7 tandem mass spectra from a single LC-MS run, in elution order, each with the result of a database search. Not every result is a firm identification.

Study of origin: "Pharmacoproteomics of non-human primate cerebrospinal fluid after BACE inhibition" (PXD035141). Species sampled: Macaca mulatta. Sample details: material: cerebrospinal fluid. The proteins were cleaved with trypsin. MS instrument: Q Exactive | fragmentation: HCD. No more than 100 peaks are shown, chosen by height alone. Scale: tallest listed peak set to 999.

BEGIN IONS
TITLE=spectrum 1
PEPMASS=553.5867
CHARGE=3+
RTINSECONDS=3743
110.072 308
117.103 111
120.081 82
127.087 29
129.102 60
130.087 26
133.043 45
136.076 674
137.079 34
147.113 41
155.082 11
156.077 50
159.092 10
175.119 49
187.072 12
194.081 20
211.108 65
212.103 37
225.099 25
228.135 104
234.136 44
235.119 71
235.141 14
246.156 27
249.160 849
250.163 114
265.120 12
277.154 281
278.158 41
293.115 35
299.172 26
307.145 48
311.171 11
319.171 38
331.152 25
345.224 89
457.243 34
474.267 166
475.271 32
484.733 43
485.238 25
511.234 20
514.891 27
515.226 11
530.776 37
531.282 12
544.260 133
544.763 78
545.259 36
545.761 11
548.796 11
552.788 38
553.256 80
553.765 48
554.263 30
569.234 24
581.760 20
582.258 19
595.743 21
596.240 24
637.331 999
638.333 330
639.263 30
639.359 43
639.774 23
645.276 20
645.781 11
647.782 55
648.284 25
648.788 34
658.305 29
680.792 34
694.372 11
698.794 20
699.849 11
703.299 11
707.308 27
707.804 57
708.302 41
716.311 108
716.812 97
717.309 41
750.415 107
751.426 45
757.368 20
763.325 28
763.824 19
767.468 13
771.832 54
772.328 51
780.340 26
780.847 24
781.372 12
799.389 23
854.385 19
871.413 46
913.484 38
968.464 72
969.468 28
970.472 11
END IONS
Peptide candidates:
1. VQAAVGASTAPVPSDNH plus a calcium ion in place of two protons (+37.947 Da), site not determined (30%)
Precursor neutral mass: 1657.738 Da
Annotated peaks: 110.072 (immonium H); 156.077 (y1); 211.108 (b2-NH3); 228.135 (b2); 299.172 (b3); 595.743 (y12(2+)); 596.240 (y12(2+) M+1); 645.276 (y13(2+)); 645.781 (y13(2+) M+1); 680.792 (y14(2+)); 707.308 (y15-H2O(2+)); 707.804 (y15-NH3(2+)); 708.302 (y15-NH3(2+) M+1); 716.311 (y15(2+)); 716.812 (y15(2+) M+1); 717.309 (y15(2+) M+2); 771.832 (y16-NH3(2+)); 772.328 (y16-NH3(2+) M+1); 780.340 (y16(2+)); 780.847 (y16(2+) M+1)

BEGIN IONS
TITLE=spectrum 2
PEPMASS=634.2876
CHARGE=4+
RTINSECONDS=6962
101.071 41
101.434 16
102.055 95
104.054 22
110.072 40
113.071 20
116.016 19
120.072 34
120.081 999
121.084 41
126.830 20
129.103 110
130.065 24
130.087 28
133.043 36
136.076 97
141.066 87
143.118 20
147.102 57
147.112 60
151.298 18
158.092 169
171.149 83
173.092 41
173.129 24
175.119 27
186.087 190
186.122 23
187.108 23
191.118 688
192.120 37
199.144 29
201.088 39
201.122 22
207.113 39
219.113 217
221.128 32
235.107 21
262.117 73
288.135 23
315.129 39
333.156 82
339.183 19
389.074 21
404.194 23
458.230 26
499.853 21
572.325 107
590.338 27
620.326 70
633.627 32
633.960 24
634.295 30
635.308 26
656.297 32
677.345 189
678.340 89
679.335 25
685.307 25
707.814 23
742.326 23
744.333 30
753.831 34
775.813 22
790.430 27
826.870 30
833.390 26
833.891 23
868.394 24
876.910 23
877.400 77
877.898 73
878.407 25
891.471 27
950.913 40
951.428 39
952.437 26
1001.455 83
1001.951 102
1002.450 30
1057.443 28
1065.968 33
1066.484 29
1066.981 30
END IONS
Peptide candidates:
1. AFNAETFTFHADMC[Carbamidomethyl]TLSEK[Carbamidomethyl]EK (60%)
2. AFNAETFTFHADMC[Carbamidomethyl]TLSEKE[Carbamidomethyl]K (5%)
3. AFNAETFTFHADMC[Carbamidomethyl]TLSE[Carbamidomethyl]KEK (5%)
Precursor neutral mass: 2533.121 Da
Annotated peaks, assuming the first: 102.055 (immonium E); 104.054 (immonium M); 110.072 (immonium H); 120.081 (immonium F); 121.084 (immonium F M+1); 129.103 (y1-H2O); 130.087 (y1-NH3); 133.043 (immonium C(cam)); 147.112 (y1); 158.092 (int(NA-CO)); 173.092 (int(AE-CO)); 173.129 (int(LS-CO)); 186.087 (int(NA)); 191.118 (a2); 192.120 (a2 M+1); 201.088 (int(AE)); 201.122 (int(LS)); 219.113 (b2); 262.117 (int(FN)); 315.129 (int(NAE)); 333.156 (b3); 339.183 (y5(2+)); 404.194 (b4); 677.345 (y5); 742.326 (b13(2+)); 744.333 (y12-H2O(2+)); 790.430 (y6); 826.870 (y13(2+)); 868.394 (y14-H2O(2+)); 877.400 (y14(2+)); 877.898 (y14(2+) M+1); 878.407 (y14(2+) M+2); 891.471 (y7); 950.913 (y15(2+)); 1001.455 (y16(2+)); 1001.951 (y16(2+) M+1); 1002.450 (y16(2+) M+2); 1057.443 (y17-NH3(2+)); 1065.968 (y17(2+))

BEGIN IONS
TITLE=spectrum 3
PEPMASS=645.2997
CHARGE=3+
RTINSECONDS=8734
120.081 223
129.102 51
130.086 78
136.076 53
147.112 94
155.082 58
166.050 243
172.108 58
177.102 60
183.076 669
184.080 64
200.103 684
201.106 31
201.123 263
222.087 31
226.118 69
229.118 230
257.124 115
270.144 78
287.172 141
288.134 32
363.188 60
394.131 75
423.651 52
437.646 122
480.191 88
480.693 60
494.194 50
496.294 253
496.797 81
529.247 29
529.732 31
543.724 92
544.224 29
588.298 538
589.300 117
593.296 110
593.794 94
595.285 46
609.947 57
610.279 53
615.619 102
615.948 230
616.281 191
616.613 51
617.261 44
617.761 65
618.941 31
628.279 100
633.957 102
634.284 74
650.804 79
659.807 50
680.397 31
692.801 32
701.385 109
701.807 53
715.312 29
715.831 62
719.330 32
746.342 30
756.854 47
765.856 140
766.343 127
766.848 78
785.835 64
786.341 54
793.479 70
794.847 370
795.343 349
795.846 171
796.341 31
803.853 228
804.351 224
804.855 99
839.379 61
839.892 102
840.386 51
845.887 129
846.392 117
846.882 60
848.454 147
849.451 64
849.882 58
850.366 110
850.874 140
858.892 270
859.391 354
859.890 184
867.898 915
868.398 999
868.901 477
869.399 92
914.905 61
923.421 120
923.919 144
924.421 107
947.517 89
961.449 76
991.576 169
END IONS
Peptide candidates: none found
Precursor neutral mass: 1932.877 Da

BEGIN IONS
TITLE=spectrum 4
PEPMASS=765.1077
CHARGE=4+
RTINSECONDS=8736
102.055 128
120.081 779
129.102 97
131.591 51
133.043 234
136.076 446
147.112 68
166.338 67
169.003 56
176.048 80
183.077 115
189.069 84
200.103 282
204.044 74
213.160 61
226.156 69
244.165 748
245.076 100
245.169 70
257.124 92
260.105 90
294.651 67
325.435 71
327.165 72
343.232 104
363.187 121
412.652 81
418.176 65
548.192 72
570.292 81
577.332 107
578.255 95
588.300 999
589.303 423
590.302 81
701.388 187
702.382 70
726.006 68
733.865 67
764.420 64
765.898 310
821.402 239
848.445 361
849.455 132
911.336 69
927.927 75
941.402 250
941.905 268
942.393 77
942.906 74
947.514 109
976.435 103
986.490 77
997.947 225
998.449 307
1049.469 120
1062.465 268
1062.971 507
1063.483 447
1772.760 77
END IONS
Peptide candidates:
1. [Carbamyl]-C[Carbamidomethyl]C[Carbamidomethyl]TESLVNRRPC[Carbamidomethyl]FSALELDEAYVPK (25%)
Precursor neutral mass: 3056.402 Da
Annotated peaks: 102.055 (immonium E); 120.081 (immonium F); 129.102 (y1-H2O); 133.043 (immonium C(cam)); 136.076 (immonium Y); 147.112 (y1); 176.048 (a1); 204.044 (b1); 226.156 (y2-H2O); 244.165 (y2); 245.169 (y2 M+1); 343.232 (y3); 570.292 (int(RRPC[Carbamidomethyl])); 577.332 (y5); 821.402 (y7); 941.402 (b15(2+)); 941.905 (b15(2+) M+1); 997.947 (b16(2+)); 998.449 (b16(2+) M+1); 1062.465 (b17(2+)); 1062.971 (b17(2+) M+1)

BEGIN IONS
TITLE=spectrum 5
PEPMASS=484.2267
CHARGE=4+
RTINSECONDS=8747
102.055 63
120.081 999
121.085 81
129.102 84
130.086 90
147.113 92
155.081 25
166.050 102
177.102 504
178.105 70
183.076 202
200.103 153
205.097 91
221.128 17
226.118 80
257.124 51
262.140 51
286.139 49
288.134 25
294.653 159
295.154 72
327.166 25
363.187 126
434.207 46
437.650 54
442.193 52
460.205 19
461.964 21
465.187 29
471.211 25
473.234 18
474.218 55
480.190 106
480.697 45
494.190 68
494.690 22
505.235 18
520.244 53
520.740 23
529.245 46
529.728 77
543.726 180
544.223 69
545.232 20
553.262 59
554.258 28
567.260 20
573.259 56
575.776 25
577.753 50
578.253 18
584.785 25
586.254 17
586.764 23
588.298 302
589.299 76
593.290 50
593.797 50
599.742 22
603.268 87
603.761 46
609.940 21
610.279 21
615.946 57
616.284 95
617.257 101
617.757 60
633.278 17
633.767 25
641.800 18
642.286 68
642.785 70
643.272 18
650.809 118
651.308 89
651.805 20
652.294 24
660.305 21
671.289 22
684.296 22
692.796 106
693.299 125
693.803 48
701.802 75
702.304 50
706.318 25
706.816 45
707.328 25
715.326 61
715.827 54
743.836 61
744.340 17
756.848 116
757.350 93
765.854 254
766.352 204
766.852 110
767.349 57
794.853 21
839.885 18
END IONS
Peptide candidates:
1. AQGFTEDSIVFLPQTDK with a calcium ion in place of two protons (+37.947 Da) (unlocalised) (90%)
Precursor neutral mass: 1932.878 Da
Annotated peaks: 102.055 (immonium E); 120.081 (immonium F); 121.085 (immonium F M+1); 129.102 (y1-H2O); 130.086 (y1-NH3); 147.113 (y1); 177.102 (int(GF-CO)); 178.105 (int(GF-CO) M+1); 183.076 (b2-NH3); 200.103 (b2); 205.097 (int(GF)); 226.118 (int(PQ)); 257.124 (b3); 262.140 (y2); 286.139 (y5-NH3(2+)); 294.653 (y5(2+)); 295.154 (y5(2+) M+1); 327.166 (int(PQT)); 363.187 (y3); 442.193 (int(PQTD)); 473.234 (y4-H2O); 474.218 (y4-NH3); 505.235 (b5); 588.298 (y5); 589.299 (y5 M+1); 617.257 (b6-NH3); 641.800 (y11-H2O(2+)); 650.809 (y11(2+)); 651.308 (y11(2+) M+1); 651.805 (y11(2+) M+2); 706.318 (y12-H2O(2+)); 706.816 (y12-NH3(2+)); 715.326 (y12(2+)); 715.827 (y12(2+) M+1); 756.848 (y13-H2O(2+)); 757.350 (y13-H2O(2+) M+1); 765.854 (y13(2+)); 766.352 (y13(2+) M+1); 766.852 (y13(2+) M+2); 767.349 (y13(2+) M+3)

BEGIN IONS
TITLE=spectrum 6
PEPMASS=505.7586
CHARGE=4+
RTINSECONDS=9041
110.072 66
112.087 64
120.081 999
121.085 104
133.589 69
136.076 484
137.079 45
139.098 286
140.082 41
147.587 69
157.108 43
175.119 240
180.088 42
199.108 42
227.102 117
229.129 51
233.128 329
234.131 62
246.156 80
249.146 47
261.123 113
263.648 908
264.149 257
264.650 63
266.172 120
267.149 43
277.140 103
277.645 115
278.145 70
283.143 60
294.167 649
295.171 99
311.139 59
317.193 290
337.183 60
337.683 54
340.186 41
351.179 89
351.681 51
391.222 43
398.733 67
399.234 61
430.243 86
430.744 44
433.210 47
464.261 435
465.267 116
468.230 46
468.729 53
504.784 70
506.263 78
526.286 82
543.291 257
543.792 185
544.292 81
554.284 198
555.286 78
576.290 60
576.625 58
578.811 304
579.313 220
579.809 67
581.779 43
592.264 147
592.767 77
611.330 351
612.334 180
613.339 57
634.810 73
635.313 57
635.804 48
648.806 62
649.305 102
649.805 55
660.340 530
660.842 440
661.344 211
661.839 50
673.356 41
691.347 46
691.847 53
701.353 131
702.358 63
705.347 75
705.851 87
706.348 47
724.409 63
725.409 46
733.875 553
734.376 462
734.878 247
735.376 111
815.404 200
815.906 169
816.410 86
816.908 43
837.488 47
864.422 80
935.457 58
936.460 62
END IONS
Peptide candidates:
1. RHPYFYAPELLFFAAR + a sodium ion in place of a proton (+21.982 Da) (site open) (90%)
Precursor neutral mass: 2019.005 Da
Annotated peaks: 110.072 (immonium H); 112.087 (immonium R-NH3); 120.081 (immonium F); 121.085 (immonium F M+1); 136.076 (immonium Y); 137.079 (immonium Y M+1); 147.587 (b2(2+)); 157.108 (y1-H2O); 175.119 (y1); 229.129 (y2-NH3); 233.128 (int(PY-CO)); 234.131 (int(PY-CO) M+1); 246.156 (y2); 261.123 (int(PY)); 266.172 (a2); 277.140 (b2-NH3); 277.645 (b4(2+)); 278.145 (b4(2+) M+1); 283.143 (int(YF-CO)); 294.167 (b2); 295.171 (b2 M+1); 311.139 (int(YF)); 317.193 (y3); 351.179 (b5(2+)); 351.681 (b5(2+) M+1); 391.222 (b3); 464.261 (y4); 465.267 (y4 M+1); 468.230 (b7(2+)); 468.729 (b7(2+) M+1); 526.286 (a4); 543.291 (y9(2+)); 543.792 (y9(2+) M+1); 544.292 (y9(2+) M+2); 554.284 (b4); 555.286 (b4 M+1); 578.811 (y10(2+)); 579.313 (y10(2+) M+1); 579.809 (y10(2+) M+2); 592.264 (b9(2+)); 592.767 (b9(2+) M+1); 611.330 (y5); 612.334 (y5 M+1); 613.339 (y5 M+2); 648.806 (b10(2+)); 660.340 (y11(2+)); 660.842 (y11(2+) M+1); 661.344 (y11(2+) M+2); 673.356 (a5); 701.353 (b5); 702.358 (b5 M+1); 705.347 (b11(2+)); 705.851 (b11(2+) M+1); 706.348 (b11(2+) M+2); 724.409 (y6); 725.409 (y6 M+1); 733.875 (y12(2+)); 734.376 (y12(2+) M+1); 734.878 (y12(2+) M+2); 735.376 (y12(2+) M+3); 815.404 (y13(2+)); 815.906 (y13(2+) M+1); 816.410 (y13(2+) M+2); 816.908 (y13(2+) M+3); 837.488 (y7); 864.422 (b6); 935.457 (b7); 936.460 (b7 M+1)

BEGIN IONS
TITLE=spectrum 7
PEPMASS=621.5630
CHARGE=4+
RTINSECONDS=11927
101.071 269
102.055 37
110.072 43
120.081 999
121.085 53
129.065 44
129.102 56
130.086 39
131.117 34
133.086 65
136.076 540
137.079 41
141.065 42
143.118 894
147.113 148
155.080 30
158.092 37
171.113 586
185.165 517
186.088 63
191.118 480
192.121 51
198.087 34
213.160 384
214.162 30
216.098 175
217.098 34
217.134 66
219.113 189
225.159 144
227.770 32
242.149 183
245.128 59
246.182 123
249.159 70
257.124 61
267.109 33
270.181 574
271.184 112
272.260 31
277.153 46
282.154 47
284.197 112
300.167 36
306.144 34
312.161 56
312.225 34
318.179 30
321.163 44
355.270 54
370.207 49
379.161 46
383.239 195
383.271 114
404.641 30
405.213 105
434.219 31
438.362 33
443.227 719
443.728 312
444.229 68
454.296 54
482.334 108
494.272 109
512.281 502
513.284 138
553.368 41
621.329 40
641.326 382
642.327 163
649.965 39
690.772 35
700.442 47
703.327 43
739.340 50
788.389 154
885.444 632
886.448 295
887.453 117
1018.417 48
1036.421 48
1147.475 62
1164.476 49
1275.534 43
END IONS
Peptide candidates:
1. GLVLVAFSQYLQQC[Trioxidation]PFEEHVK (90%)
Chemical formula: C113H171N27O34S; Explained intensity: 92%; Cleavages seen: 14 of 20; Precursor neutral mass: 2482.223 Da
Annotated peaks: 101.071 (immonium Q); 102.055 (immonium E); 110.072 (immonium H); 120.081 (immonium F); 121.085 (immonium F M+1); 129.102 (y1-H2O); 130.086 (y1-NH3); 136.076 (immonium Y); 137.079 (immonium Y M+1); 143.118 (a2); 147.113 (y1); 171.113 (b2); 185.165 (int(LV-CO)); 191.118 (int(AF-CO)); 192.121 (int(AF-CO) M+1); 198.087 (int(SQ-H2O)); 213.160 (int(LV)); 214.162 (int(LV) M+1); 216.098 (int(SQ)); 217.134 (int(PF-CO)); 219.113 (int(AF)); 242.149 (int(LQ)); 245.128 (int(PF)); 246.182 (y2); 249.159 (int(YL-CO)); 257.124 (int(QQ)); 267.109 (int(EH)); 270.181 (b3); 271.184 (b3 M+1); 277.153 (int(YL)); 284.197 (int(LVA)); 306.144 (int(AFS)); 312.161 (y5-H2O(2+)); 312.225 (int(VLV)); 318.179 (int(VAF)); 321.163 (y5(2+)); 355.270 (a4); 370.207 (int(LQQ)); 379.161 (int(SQY)); 383.239 (y3); 383.271 (b4); 405.213 (int(QYL)); 434.219 (y7-H2O(2+)); 443.227 (y7(2+)); 443.728 (y7(2+) M+1); 444.229 (y7(2+) M+2); 482.334 (b5); 494.272 (y4-H2O); 512.281 (y4); 513.284 (y4 M+1); 553.368 (b6); 641.326 (y5); 642.327 (y5 M+1); 700.442 (b7); 703.327 (y11(2+)); 739.340 (int(PFEEHV)); 788.389 (y6); 885.444 (y7); 886.448 (y7 M+1); 887.453 (y7 M+2); 1018.417 (y8-H2O); 1147.475 (y9-NH3); 1275.534 (y10-NH3)